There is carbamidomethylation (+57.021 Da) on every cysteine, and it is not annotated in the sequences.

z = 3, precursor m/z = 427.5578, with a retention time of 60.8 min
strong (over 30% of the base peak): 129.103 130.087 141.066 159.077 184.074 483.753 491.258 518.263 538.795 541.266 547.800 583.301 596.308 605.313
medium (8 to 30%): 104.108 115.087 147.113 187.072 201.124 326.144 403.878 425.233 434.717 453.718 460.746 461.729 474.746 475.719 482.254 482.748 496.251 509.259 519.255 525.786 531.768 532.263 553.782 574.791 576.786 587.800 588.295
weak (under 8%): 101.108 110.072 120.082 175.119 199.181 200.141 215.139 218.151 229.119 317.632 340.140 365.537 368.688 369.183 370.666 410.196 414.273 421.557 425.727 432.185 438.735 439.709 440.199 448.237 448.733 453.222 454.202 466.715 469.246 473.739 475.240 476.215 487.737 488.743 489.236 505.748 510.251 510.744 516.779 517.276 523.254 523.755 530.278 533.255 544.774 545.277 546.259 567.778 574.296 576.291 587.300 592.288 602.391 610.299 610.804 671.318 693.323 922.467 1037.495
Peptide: no confident match
Precursor neutral mass: 1279.652 Da

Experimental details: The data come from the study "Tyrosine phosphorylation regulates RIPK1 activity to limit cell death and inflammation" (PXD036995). Taxon: Homo sapiens. Recorded for this sample: strain: HEK293T; material: cells; genotype: overexpression of Flag-tagged human RIPK1; treatment: anti-Flag pull-down of Flag-RIPK1; extract: anti-Flag immunoprecipitate, in-gel tryptic digest. Proteins were digested with trypsin. Measured on Orbitrap Fusion (HCD).